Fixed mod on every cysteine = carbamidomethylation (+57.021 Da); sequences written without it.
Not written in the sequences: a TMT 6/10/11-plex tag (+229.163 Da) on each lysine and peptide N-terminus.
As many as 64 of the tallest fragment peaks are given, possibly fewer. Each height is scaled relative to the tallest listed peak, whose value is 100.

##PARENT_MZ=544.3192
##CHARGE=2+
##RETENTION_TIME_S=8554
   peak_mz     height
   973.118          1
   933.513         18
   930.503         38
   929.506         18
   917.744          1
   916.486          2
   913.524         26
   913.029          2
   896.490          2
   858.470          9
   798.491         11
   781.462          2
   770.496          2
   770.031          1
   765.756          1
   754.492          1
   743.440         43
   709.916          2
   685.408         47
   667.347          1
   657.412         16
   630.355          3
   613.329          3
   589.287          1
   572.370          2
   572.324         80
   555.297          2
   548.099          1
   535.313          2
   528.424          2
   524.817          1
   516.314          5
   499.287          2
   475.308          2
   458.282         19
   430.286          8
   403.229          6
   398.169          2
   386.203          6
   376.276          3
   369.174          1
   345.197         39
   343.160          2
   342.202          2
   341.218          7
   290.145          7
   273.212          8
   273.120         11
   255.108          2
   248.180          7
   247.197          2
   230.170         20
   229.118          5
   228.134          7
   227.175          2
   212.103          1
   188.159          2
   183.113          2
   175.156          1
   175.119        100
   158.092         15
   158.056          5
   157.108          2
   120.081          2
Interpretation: DLNLLDR (prob. 0.99)
Mods: only the fixed ones | Precursor error: +0.2 ppm | Intensity explained: 77% | Bonds covered: 6 of 6 | Taxon: Homo sapiens | Neutral mass: 1086.624 Da | Order not fixed by the main ion series: none
Fragment assignments: 175.119 y1, 290.145 y2, 403.229 y3, 516.314 y4, 630.355 y5, 743.440 y6, 345.197 b1, 458.282 b2, 572.324 b3, 685.408 b4, 798.491 b5, 913.524 b6, 157.108 y1-H2O, 158.092 y1-NH3, 273.120 y2-NH3, 386.203 y3-NH3, 499.287 y4-NH3, 613.329 y5-NH3, 555.297 b3-NH3, 781.462 b5-NH3, 896.490 b6-NH3, 430.286 a2, 657.412 a4, 770.496 a5, 535.313 parent-H2O^2, 227.175 LL internal, 228.134 LN internal, 229.118 LD internal, 341.218 LNL internal, 342.202 LLD internal, 230.170 whole tag

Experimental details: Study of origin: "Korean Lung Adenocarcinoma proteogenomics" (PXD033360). Sampled organism(s): Homo sapiens. The protein sample was treated with trypsin for digestion. The peptide ions were fragmented by HCD; the mass spectrometer was Q Exactive.